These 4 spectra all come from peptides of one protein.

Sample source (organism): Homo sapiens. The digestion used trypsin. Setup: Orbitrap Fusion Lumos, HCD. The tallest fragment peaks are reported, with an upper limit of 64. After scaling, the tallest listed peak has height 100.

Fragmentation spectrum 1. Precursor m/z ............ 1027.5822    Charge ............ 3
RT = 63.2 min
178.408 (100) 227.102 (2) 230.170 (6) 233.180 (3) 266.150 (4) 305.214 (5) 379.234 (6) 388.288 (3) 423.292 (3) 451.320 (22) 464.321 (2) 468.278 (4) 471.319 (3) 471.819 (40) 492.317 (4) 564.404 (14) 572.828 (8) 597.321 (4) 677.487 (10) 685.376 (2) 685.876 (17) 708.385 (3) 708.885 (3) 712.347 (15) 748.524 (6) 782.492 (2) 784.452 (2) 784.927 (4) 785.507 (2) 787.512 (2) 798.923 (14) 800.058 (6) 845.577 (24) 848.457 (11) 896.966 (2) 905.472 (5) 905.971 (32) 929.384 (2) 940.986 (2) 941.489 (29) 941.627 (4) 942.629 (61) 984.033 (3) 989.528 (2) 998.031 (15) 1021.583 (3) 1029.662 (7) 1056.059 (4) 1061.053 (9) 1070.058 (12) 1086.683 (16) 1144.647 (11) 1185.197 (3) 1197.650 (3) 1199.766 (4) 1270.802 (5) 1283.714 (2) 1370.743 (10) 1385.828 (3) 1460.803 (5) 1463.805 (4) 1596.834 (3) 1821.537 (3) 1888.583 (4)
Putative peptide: (+304.21)-YEDK(+304.21)PEPEVDALGSPPALLK(+304.21)
Estimated probability: 0.99
Interpreted peaks: 942.629 -> y6, 471.819 -> y6^2, 905.971 -> b10^2, 941.489 -> b11^2, 845.577 -> y5, 451.320 -> y1, 685.876 -> b6^2, 1086.683 -> y8, 998.031 -> b12^2, 712.347 -> b3, 798.923 -> b8^2, 564.404 -> y2, 1070.058 -> b14^2, 1144.647 -> b4, 848.457 -> b9^2, 677.487 -> y3, 1370.743 -> b6, 1061.053 -> b14-H2O^2, 572.828 -> b4^2, 1029.662 -> y7, 748.524 -> y4, 379.234 -> internal PPAL, 1270.802 -> y10, 305.214 -> tag ion, 468.278 -> b1, 597.321 -> b2, 1199.766 -> y9, 492.317 -> internal PPALL, 266.150 -> internal PPA, 423.292 -> y5^2, 1385.828 -> y11, 1021.583 -> p-H2O^3, 1596.834 -> b8, 1185.197 -> y17^2, 896.966 -> b10-H2O^2, 227.102 -> internal PE

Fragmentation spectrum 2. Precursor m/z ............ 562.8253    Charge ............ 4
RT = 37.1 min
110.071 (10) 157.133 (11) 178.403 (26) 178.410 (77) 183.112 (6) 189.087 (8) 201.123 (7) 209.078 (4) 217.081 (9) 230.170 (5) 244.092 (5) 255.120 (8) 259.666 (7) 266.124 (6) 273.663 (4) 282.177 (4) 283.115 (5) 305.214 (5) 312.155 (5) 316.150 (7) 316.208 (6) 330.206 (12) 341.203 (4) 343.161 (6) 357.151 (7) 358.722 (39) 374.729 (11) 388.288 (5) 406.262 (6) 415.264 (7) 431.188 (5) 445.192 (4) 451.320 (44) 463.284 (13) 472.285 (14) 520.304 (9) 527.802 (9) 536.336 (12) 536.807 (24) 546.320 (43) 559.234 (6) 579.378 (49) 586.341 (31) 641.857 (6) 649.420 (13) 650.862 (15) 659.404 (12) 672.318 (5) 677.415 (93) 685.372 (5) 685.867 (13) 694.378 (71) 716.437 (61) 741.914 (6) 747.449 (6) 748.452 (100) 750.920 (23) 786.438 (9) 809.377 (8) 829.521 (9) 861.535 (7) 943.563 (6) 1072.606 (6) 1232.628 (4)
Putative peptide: (+304.21)-TGTIALSEVENIHQK(+304.21)
Estimated probability: 0.99
Interpreted peaks: 748.452 -> b5, 677.415 -> b4, 694.378 -> y9^2, 716.437 -> y3, 579.378 -> y2, 451.320 -> y1, 546.320 -> b3-H2O, 358.722 -> y3^2, 586.341 -> y7^2, 536.807 -> y6^2, 750.920 -> y10^2, 650.862 -> y8^2, 472.285 -> y5^2, 649.420 -> a4, 685.867 -> y9-NH3^2, 463.284 -> b2, 536.336 -> a3, 659.404 -> b4-H2O, 110.071 -> imm H, 786.438 -> y11^2, 217.081 -> internal SE, 527.802 -> y6-H2O^2, 829.521 -> y4, 189.087 -> internal SE-CO, 316.150 -> internal SEV, 861.535 -> b6, 415.264 -> y4^2, 201.123 -> internal LS, 183.112 -> internal LS-H2O, 406.262 -> b1, 1072.606 -> y6, 943.563 -> y5, 641.857 -> y8-H2O^2, 266.124 -> internal HQ, 741.914 -> y10-H2O^2, 343.161 -> internal VEN, 305.214 -> tag ion, 685.372 -> y9-H2O^2, 244.092 -> internal EN, 445.192 -> internal SEVE

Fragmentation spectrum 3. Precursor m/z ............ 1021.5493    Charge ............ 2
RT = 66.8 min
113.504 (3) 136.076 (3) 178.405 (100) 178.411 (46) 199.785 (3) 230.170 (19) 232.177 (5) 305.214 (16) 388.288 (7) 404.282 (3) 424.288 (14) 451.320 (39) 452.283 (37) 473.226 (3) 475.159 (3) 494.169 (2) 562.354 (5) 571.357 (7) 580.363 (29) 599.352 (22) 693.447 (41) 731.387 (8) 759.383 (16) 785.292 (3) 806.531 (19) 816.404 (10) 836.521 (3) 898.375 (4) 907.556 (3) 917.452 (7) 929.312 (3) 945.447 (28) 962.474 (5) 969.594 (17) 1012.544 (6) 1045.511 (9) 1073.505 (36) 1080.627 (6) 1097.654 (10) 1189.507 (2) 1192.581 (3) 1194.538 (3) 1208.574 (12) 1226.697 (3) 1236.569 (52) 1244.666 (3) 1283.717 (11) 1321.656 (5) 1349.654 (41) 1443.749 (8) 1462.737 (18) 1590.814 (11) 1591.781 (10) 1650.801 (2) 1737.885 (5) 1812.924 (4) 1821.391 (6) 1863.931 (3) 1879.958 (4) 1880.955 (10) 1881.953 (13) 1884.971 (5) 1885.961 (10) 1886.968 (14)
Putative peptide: (+304.21)-FFC(+57.02)GEQYILEK(+304.21)
Estimated probability: 0.99
Interpreted peaks: 1236.569 -> b7, 1349.654 -> b8, 693.447 -> y3, 451.320 -> y1, 452.283 -> b1, 1073.505 -> b6, 580.363 -> y2, 945.447 -> b5, 599.352 -> b2, 806.531 -> y4, 1462.737 -> b9, 969.594 -> y5, 759.383 -> b3, 305.214 -> tag ion, 424.288 -> a1, 1208.574 -> a7, 1283.717 -> y8, 1590.814 -> y10, 1591.781 -> b10, 816.404 -> b4, 1097.654 -> y6, 1045.511 -> a6, 731.387 -> a3, 1443.749 -> y9, 917.452 -> a5, 571.357 -> a2, 1012.544 -> p-H2O^2, 1080.627 -> y6-NH3, 1321.656 -> a8, 562.354 -> y2-H2O, 1226.697 -> y7, 136.076 -> imm Y, 475.159 -> internal C(+57.02)GEQ, 494.169 -> internal FC(+57.02)GE

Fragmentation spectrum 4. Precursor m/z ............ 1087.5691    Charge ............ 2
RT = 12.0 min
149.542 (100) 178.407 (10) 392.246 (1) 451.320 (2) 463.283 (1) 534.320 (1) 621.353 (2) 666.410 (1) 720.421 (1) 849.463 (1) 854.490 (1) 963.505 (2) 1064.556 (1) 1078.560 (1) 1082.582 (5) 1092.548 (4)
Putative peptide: (+304.21)-SAASVENEPMSTSQK(+304.21)
Estimated probability: 0.99
Interpreted peaks: 1082.582 -> y7, 1092.548 -> b8, 451.320 -> y1, 963.505 -> b7, 621.353 -> b4, 849.463 -> b6, 534.320 -> b3, 666.410 -> y3, 1078.560 -> p-H2O^2, 392.246 -> b1, 463.283 -> b2, 854.490 -> y5, 720.421 -> b5, 1064.556 -> a8

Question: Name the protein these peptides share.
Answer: Very large A-kinase anchor protein (CRYBG3, Q68DQ2).